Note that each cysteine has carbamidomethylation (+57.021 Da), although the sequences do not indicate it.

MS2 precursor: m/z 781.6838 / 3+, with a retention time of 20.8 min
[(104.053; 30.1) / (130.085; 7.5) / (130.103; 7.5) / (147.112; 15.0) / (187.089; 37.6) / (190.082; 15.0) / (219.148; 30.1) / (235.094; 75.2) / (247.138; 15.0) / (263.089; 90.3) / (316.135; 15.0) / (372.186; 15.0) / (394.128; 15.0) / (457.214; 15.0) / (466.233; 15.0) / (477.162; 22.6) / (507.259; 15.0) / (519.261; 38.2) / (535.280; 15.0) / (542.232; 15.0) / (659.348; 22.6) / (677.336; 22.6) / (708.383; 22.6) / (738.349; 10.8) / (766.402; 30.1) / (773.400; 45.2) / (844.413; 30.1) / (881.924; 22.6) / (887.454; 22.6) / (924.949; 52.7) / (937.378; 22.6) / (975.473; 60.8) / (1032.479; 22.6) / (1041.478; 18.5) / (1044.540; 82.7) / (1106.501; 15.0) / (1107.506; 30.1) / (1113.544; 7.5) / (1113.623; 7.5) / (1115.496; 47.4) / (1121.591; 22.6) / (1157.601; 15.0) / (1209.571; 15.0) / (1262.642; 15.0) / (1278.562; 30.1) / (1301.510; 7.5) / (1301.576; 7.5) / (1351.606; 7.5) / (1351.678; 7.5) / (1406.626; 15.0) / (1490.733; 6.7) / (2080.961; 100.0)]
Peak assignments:
104.05,Imm-M
130.09,y1-NH3
147.11,y1
235.09,a2
263.09,b2
394.13,b3
477.16,b4-H2O
844.41,y14-NH3 2+
924.95,y16 2+
937.38,b9
975.47,y17 2+
1032.48,y18-NH3 2+
1106.50,y19 2+
1115.50,y9
1278.56,y10
1406.63,y11
2080.96,y18
Best hit: MMMTSGQAVKYDGAFDCFRK
Confidence: high
Modifications: only the fixed ones
Molecular formula: C100H155N27O30S4
Matched intensity: 48%
Precursor neutral mass: 2342.030 Da

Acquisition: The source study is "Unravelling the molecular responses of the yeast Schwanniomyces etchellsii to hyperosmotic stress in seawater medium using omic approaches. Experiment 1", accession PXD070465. Enzyme: trypsin. Acquired on TripleTOF 6600+.